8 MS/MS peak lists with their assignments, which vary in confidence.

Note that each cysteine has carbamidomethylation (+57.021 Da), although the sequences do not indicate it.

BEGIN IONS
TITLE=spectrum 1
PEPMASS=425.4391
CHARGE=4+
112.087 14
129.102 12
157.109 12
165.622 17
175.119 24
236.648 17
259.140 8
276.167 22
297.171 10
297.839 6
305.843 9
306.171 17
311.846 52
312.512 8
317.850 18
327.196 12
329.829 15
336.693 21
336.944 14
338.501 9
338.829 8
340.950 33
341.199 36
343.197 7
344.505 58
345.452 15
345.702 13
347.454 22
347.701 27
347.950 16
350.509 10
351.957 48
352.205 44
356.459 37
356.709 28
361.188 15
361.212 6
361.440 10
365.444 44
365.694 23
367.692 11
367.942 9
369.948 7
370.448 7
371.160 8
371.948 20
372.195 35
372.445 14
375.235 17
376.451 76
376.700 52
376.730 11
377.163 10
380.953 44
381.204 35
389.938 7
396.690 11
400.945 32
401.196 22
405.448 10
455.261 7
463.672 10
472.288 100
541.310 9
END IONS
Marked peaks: none made
Match: unassigned
Neutral mass: 1697.727 Da

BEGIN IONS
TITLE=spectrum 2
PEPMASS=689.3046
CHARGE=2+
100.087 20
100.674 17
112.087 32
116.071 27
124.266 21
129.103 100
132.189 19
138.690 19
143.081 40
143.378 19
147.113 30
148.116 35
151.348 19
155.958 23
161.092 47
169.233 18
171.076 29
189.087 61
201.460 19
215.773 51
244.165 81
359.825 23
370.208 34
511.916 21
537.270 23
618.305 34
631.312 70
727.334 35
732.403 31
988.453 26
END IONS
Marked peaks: none made
Match: no peptide assigned
Neutral mass: 1376.595 Da

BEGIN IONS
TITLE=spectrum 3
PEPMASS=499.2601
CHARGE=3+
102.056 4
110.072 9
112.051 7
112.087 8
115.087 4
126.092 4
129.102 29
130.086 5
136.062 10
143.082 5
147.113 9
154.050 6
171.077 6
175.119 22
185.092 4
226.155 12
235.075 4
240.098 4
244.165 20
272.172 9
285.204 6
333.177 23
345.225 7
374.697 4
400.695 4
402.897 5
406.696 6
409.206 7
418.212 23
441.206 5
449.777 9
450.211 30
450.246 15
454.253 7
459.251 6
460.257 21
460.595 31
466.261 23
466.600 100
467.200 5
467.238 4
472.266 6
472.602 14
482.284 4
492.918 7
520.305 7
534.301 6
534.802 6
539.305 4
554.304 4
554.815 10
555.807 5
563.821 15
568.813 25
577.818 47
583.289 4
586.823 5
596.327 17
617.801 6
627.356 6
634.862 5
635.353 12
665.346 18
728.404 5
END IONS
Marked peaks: none made
Match: unknown
Neutral mass: 1494.758 Da

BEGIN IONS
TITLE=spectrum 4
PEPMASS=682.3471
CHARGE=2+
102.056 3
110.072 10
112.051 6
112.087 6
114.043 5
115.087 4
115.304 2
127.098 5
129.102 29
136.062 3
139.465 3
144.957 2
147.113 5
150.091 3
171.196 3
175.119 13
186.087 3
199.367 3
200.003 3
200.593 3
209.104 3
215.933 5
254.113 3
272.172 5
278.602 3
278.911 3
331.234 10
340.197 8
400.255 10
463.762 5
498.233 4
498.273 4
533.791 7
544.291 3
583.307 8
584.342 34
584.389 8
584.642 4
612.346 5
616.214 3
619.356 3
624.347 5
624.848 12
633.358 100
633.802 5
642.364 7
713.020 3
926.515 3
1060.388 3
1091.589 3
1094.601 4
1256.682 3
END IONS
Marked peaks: none made
Match: no confident match
Neutral mass: 1362.680 Da

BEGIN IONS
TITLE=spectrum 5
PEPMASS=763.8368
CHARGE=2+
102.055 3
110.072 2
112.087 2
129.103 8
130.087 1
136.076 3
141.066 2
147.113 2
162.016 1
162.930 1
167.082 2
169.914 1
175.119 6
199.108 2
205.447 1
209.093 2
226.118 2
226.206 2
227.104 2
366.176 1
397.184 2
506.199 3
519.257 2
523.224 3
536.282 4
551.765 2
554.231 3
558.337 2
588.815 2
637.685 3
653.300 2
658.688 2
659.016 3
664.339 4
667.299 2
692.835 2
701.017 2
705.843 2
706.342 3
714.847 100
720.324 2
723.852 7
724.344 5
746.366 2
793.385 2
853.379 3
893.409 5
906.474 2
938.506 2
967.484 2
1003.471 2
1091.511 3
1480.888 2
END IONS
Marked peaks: none made
Match: unidentified
Neutral mass: 1525.659 Da

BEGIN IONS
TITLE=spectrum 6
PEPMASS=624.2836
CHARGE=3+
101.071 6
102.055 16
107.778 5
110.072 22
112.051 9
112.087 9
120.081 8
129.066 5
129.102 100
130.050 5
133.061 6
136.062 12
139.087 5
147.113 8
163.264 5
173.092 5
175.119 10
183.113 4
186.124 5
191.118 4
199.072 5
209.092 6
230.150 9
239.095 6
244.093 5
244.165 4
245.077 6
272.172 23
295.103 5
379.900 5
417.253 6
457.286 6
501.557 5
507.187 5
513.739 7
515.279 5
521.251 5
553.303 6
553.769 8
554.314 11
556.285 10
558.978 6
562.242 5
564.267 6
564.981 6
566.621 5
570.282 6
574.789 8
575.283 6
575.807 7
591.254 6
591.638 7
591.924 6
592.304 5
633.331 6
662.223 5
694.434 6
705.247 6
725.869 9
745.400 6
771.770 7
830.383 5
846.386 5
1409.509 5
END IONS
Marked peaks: none made
Match: not identified
Neutral mass: 1869.829 Da

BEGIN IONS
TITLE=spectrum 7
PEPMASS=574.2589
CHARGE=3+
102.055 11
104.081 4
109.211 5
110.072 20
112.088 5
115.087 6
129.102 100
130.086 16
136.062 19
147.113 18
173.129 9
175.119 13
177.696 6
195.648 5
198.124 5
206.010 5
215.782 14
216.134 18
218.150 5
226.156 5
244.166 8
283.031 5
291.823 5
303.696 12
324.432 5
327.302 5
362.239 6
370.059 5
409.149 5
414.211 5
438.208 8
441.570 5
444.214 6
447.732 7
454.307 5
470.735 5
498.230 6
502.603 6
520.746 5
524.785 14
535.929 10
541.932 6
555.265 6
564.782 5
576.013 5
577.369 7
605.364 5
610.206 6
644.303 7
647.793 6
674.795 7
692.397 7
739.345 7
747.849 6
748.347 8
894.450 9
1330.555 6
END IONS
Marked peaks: y1 +K 147.113, y3 +SK 362.239, y5 +SK 577.369, y6 +D 692.397, y8 +SD 894.450, y8²⁺ 447.732, b2 +KS 216.134, y1-H2O 129.102, y1-NH3 130.086, y12-H3PO4²⁺ 647.793, y14-H3PO4²⁺ 747.849, b2-H2O 198.124, b13-H3PO4²⁺ 674.795, internal S[Phospho]DS 370.059, E immonium 102.055, y14-H3PO4²⁺ isotope 748.347
Match: KSLS[Phospho]DSESDDSKSKK
Confidence: low
Runners-up: KSLSDS[Phospho]ESDDSKSKK [low]
Neutral mass: 1719.755 Da

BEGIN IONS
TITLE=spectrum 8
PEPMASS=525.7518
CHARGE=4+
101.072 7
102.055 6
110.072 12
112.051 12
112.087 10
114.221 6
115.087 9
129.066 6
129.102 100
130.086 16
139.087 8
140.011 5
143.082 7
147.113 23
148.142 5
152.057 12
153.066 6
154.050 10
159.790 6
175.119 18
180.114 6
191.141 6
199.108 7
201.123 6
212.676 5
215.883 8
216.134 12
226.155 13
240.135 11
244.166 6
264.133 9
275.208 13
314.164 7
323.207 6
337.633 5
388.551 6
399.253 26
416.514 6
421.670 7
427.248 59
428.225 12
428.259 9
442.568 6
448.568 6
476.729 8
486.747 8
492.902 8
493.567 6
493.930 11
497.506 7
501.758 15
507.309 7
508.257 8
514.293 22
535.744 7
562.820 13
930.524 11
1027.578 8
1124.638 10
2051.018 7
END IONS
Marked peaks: none made
Match: none found
Neutral mass: 2098.978 Da

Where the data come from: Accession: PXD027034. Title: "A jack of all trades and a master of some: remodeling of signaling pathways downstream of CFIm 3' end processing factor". The analysed material came from Homo sapiens. MS instrument: Q Exactive HF.